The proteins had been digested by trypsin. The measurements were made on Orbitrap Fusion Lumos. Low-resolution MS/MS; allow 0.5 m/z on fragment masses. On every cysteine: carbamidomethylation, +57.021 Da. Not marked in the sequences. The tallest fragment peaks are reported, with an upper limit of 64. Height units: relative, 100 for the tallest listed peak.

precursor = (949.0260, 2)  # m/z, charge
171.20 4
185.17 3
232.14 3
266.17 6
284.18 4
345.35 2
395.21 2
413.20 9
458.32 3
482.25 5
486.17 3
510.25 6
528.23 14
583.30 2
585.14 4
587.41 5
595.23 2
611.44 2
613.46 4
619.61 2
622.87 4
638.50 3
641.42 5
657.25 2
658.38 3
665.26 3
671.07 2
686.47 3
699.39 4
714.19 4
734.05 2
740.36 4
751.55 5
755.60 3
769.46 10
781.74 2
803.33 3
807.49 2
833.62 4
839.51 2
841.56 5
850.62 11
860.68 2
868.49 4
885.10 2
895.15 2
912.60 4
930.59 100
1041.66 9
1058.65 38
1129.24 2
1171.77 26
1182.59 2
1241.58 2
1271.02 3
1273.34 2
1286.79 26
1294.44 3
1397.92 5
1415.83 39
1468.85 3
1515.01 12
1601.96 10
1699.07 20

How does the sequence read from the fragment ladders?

The 2+ precursor ion, m/z 949.0260, has neutral mass 1896.037 Da.

With water plus a proton (19.018) as the starting point, the y ladder from the C-terminus reads:
y2 232.14: +213.12 = possibly G + R, or N + V (order not shown)
y3 345.35: +113.21 = L/I
y4 458.32: +112.97 = L/I
y5 587.41: +129.09 = E
y6 686.47: +99.06 = V
y7 833.62: +147.15 = F
y8 930.59: +96.97 = P
y9 1058.65: +128.06 = K/Q
y10 1171.77: +113.12 = L/I
y11 1286.79: +115.02 = D
y12 1415.83: +129.04 = E
y13 1515.01: +99.18 = V
y14 1601.96: +86.95 = S
y15 1699.07: +97.11 = P
From the last y ion to the intact peptide (MH+): 197.97 = possibly P + T, or V + V (order not shown)

Reading the b ions from the N-terminus, with a proton (1.007) as the start:
b ion 482.25: +481.24 = a gap, not read here
b ion 611.44: +129.19 = E
b ion 839.51: +228.07 = possibly D + L/I, or E + V, or M + P, or N + N (order not shown)

The steps fix [197.97 Da]PSVEDL(K/Q)PFVELL[213.12 Da], where a mass stands for residues that they leave open. Read L as L or I.

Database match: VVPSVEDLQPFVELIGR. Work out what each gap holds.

VV accounts for the 197.97 gap (calc. 198.137).
GR accounts for the 213.12 gap (calc. 213.123).
The peptide's calculated mass is 1896.036 Da.

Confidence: very high
Peaks accounted for:
171.20	a2
232.14	y2
345.35	y3
458.32	y4
482.25	b5
587.41	y5
611.44	b6
686.47	y6
833.62	y7
839.51	b8
912.60	y8-18
930.59	y8
1041.66	y9-17
1058.65	y9
1171.77	y10
1286.79	y11
1397.92	y12-18
1415.83	y12
1515.01	y13
1601.96	y14
1699.07	y15